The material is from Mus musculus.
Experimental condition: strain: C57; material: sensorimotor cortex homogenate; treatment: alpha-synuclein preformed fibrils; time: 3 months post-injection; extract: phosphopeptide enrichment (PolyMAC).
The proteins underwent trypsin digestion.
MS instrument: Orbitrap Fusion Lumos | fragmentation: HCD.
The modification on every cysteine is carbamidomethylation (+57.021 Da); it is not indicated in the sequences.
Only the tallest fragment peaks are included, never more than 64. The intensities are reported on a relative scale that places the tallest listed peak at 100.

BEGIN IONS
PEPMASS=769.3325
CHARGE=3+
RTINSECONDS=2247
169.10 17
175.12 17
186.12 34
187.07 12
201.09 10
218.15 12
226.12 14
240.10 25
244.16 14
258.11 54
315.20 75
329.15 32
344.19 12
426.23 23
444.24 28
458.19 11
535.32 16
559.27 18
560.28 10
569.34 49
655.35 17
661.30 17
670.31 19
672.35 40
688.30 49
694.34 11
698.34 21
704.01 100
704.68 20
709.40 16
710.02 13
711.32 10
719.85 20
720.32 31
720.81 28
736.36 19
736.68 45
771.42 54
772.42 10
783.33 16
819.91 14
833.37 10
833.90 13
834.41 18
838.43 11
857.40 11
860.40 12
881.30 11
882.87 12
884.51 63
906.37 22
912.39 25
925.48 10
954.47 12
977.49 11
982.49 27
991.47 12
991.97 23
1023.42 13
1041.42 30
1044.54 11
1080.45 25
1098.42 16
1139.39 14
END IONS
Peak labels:
  218.15 y2
  315.20 y3
  444.24 y4
  559.27 y5
  672.35 y6
  771.42 y7
  884.51 y8
  535.32 y10++
  186.12 b2
  344.19 b4
  1080.45 b20++
  426.23 y4-H2O
  655.35 y12-H2O++
  169.10 b2-NH3
  881.30 b9-H3PO4
  1139.39 b11-H3PO4
  736.68 precursor-H3PO4+++
  240.10 AEG-H2O internal
  258.11 AEG internal
Ranking: {"KGSAEGS[Phospho]S[Phospho]DEEGKLVIDEPAK": "70%", "KGS[Phospho]AEGS[Phospho]SDEEGKLVIDEPAK": "15%", "KGS[Phospho]AEGSS[Phospho]DEEGKLVIDEPAK": "10%"}
The site of the modification is ambiguous.
Protein: Hepatoma-derived growth factor (Hdgf, P51859)
Residues: 126-146